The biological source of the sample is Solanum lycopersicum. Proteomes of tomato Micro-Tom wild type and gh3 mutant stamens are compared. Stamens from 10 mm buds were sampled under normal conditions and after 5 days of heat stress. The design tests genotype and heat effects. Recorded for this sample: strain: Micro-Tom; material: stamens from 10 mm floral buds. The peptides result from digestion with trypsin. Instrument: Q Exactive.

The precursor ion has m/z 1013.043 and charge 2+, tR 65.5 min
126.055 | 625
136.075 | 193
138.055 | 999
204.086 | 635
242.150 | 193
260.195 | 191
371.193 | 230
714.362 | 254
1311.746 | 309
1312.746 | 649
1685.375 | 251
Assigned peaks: b2 = 242.150; y2 = 260.195; b3 = 371.193; y11 = 1311.746
Peptide matches:
  LQEVEDPQIKDDEILIK (very likely)
Mods: none
Molecular formula: C89H149N21O32
Monoisotopic mass: 2024.0678 Da
Bonds covered: 4 of 16
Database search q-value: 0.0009
From protein: Enoyl reductase (ER) domain-containing protein (LOC101268548, A0A3Q7F479)
Protein's organism: Solanum lycopersicum
Observed mass: 2024.071 Da
Order not shown by the fragments: L1-Q2, V4-D6, P7-L15, I16-K17